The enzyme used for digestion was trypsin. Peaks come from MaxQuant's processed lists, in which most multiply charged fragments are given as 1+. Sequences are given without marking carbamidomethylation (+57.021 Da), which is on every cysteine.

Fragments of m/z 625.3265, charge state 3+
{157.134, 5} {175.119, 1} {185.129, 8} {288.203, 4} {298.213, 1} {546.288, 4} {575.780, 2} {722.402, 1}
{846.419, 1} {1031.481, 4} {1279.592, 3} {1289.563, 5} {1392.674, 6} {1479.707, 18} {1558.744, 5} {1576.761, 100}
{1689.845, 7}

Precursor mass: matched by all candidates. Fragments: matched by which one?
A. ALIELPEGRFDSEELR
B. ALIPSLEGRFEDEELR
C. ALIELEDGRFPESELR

Option: B; peptide: ALIPSLEGRFEDEELR.

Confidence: almost certain
Peaks accounted for: a2 at 157.134, y1 at 175.119, b2 at 185.129, y2 at 288.203, b3 at 298.213, y4 at 546.288, y9 2+ at 575.780, y10 at 1279.592, y11 at 1392.674, y12 at 1479.707, y13-H2O at 1558.744, y13 at 1576.761, y14 at 1689.845